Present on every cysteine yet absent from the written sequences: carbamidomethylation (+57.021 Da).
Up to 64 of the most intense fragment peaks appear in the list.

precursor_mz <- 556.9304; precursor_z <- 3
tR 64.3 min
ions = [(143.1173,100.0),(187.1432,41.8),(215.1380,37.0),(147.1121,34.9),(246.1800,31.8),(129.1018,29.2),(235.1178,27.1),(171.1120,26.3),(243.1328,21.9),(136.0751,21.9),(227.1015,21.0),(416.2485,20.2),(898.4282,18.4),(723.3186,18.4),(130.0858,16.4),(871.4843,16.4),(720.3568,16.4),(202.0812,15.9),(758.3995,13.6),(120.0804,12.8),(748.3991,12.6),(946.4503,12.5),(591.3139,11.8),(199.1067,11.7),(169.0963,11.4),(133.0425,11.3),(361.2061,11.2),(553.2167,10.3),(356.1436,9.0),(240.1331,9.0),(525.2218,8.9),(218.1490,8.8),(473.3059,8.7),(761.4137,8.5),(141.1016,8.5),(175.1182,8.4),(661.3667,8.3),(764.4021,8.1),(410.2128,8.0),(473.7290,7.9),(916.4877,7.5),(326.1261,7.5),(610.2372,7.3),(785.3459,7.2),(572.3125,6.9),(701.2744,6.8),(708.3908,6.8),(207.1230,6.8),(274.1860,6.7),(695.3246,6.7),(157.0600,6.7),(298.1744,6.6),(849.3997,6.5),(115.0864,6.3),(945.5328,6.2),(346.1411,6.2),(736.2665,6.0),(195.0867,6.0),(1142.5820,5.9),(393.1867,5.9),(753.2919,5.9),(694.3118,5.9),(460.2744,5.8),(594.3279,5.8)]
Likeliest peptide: GLPHSACPEEMVDVK [secure, 99%]
Elemental formula: C70H113N19O24S2; Precursor error: +2.8 ppm; Intensity explained: 43%; Backbone bonds with an ion: 9 of 14; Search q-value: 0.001; Source protein: Acyl-protein thioesterase 1 (LYPLA1, A0A671TV42); Taxon: Sparus aurata; Precursor neutral mass: 1667.769 Da; Order not fixed by the main ion series: G1-L2, P3-C7
Ion assignments: y(1)-18 at 129.1018; y(1)-17 at 130.0858; immonium C(cam) at 133.0425; a(2) at 143.1173; y(1) at 147.1121; b(2) at 171.1120; y(2) at 246.1800; MVD internal at 346.1411; PEE internal at 356.1436; y(3) at 361.2061; PHSA internal at 393.1867; y(4) at 460.2744; y(8)^2 at 473.7290; PHSAC internal at 553.2167; y(5) at 591.3139; a(7) at 695.3246; PEEMVD internal at 701.2744; y(6) at 720.3568; b(7) at 723.3186; y(7) at 849.3997; y(8) at 946.4503

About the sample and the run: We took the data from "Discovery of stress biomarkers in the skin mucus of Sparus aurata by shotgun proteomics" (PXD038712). Derived from Sparus aurata. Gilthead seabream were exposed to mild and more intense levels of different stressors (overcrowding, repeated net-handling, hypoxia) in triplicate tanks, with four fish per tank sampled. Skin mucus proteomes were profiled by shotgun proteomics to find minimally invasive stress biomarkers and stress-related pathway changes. Sample details: material: skin mucus; treatment: hypoxia. Proteins were digested with trypsin. The mass spectrometer was Q Exactive.